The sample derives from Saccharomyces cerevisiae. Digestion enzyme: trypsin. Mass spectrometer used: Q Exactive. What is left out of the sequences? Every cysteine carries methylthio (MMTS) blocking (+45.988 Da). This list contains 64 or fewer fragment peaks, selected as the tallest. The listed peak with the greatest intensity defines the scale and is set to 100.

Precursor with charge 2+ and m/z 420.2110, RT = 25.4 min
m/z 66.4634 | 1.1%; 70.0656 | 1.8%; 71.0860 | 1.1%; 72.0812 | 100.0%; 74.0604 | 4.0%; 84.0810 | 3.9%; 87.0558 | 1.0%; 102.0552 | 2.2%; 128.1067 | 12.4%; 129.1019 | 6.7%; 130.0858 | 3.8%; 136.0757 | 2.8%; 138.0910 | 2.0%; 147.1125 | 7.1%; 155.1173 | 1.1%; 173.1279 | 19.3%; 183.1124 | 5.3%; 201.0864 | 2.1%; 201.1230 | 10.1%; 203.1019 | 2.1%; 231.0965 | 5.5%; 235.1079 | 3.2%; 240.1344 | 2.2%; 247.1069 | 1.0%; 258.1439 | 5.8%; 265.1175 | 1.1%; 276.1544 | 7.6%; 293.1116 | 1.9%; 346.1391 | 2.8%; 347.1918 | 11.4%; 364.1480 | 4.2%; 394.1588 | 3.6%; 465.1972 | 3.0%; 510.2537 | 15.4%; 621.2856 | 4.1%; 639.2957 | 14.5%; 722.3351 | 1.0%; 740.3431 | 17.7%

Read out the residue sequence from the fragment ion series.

The precursor ion at m/z 420.2110 carries charge 2+, so its neutral mass is 838.407 Da.

y series from the C-terminal end, starting value H2O + H+ (19.018):
y1 147.1125: +128.0947 = K
y2 276.1544: +129.0419 = E
y3 347.1918: +71.0374 = A
y4 510.2537: +163.0619 = Y
y5 639.2957: +129.0420 = E
y6 740.3431: +101.0474 = T
From the end of the y ladder to the whole peptide (MH+): 99.07 = V

The matched sequence, VTEYAEK, has a theoretical mass of 838.407 Da.

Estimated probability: 99%
Interpreted peaks: 72.0812 is immonium V; 74.0604 is immonium T; 84.0810 is immonium K-NH3; 102.0552 is immonium E; 129.1019 is y1-H2O; 130.0858 is y1-NH3; 136.0757 is immonium Y; 147.1125 is y1; 173.1279 is a2; 183.1124 is b2-H2O; 201.0864 is int. AE; 201.1230 is b2; 203.1019 is int. TE-CO; 231.0965 is int. TE; 235.1079 is int. YA; 258.1439 is y2-H2O; 265.1175 is int. EY-CO; 276.1544 is y2; 293.1116 is int. EY; 346.1391 is int. EYA-H2O; 347.1918 is y3; 364.1480 is int. EYA; 394.1588 is int. TEY; 465.1972 is int. TEYA; 510.2537 is y4; 621.2856 is y5-H2O; 639.2957 is y5; 722.3351 is y6-H2O; 740.3431 is y6